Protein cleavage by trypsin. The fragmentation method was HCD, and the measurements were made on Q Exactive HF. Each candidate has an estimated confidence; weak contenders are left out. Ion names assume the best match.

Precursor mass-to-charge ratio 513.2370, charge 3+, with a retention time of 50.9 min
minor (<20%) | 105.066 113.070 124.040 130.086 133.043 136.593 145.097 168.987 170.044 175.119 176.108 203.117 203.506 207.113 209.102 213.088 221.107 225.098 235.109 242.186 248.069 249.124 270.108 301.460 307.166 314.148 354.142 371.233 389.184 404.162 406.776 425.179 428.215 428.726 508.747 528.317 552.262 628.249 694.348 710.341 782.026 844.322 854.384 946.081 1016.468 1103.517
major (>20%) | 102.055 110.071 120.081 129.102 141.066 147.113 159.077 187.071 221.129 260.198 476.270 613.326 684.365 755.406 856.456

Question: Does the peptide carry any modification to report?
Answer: Affirmative: carbamidomethylation on C6.

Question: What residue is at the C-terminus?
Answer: K, that is, lysine.

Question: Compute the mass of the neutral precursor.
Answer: 1536.689 Da, obtained as 3 × (m/z − 1.00728).

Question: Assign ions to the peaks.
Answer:
y1 +K	147.113
y2 +L	260.198
y4 +SE	476.270
y5 +H	613.326
y5^2	307.166
y6 +A	684.365
y7 +A	755.406
y8 +T	856.456
y8^2	428.726
y9 +C(+57.02)	1016.468
y9^2	508.747
y10 +S	1103.517
y10^2	552.262
b2 +GE	187.071
y1-H2O	129.102
y1-NH3	130.086
y2-H2O	242.186
y3-H2O	371.233
b3-H2O	270.108
a2	159.077
int FS-CO	207.113
int AH	209.102
int TF-CO	221.129
int HS	225.098
int FS	235.109
int SC(+57.02)	248.069
int TF	249.124
int HSE	354.142
int C(+57.02)TAA	404.162
int AHSE	425.179
E immonium	102.055
H immonium	110.071
F immonium	120.081
C(cam) immonium	133.043

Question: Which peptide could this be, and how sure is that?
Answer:
* GETFSC(+57.02)TAAHSELK (very high)

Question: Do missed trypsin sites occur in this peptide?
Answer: No missed cleavages.

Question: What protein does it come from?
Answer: IgM (A0A480QMR6), residues 226 to 239; it is shared, with other genes numbering 5.

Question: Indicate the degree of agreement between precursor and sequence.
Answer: The calculated m/z equals 513.2366; accordingly, the error equals +0.9 ppm.

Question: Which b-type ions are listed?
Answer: b2.